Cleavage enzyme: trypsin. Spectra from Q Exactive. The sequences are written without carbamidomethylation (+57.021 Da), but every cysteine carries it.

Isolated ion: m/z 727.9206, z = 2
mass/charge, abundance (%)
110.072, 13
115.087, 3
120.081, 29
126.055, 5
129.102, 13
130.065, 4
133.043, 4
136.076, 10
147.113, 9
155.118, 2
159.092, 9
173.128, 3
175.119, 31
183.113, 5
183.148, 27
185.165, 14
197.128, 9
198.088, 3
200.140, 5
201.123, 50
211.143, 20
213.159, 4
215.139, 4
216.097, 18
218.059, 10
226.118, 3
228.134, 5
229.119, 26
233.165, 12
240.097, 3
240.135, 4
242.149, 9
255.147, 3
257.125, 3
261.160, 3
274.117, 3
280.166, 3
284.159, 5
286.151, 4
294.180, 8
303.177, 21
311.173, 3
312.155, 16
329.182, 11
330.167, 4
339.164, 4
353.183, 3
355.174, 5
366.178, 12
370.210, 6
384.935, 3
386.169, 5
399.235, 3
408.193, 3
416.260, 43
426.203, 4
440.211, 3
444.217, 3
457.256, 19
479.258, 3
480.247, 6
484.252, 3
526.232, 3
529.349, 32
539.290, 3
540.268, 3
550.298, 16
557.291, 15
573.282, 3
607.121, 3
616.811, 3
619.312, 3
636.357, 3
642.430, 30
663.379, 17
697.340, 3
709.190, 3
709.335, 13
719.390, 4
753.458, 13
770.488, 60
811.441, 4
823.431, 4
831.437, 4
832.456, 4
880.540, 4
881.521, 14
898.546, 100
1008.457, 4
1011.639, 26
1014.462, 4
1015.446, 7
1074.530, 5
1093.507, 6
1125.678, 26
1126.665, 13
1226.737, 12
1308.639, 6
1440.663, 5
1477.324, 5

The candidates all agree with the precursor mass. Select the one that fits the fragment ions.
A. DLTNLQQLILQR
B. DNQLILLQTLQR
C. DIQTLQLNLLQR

Candidate A: DLTNLQQLILQR. In terms of matched b and y ions, the counts are 14 for A, 3 for B and 6 for C.

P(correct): 0.99
Peaks accounted for:
175.12,y1 +R
303.18,y2 +Q
416.26,y3 +L
529.35,y4 +I
642.43,y5 +L
770.49,y6 +Q
898.55,y7 +Q
1011.64,y8 +L
1125.68,y9 +N
1226.74,y10 +T
229.12,b2 +DL
330.17,b3 +T
444.22,b4 +N
557.29,b5 +L
286.15,y2-NH3
399.24,y3-NH3
753.46,y6-NH3
881.52,y7-NH3
312.16,b3-H2O
426.20,b4-H2O
539.29,b5-H2O
540.27,b5-NH3
201.12,a2
197.13,LT-H2O internal
198.09,TN-H2O internal
200.14,NL-CO internal
215.14,LT internal
216.10,TN internal
228.13,NL internal
242.15,LQ internal
257.13,QQ internal
311.17,LTN-H2O internal
329.18,LTN internal
370.21,LQQ internal
484.25,NLQQ internal
Further peaks fit a co-eluting peptide: IDHLAIFGSPISTTNMGEFK [z=3] - y1 147.11, y2 294.18, b3 366.18, b4 479.26, y4 480.25, b5 550.30, b6 663.38, y9 1014.46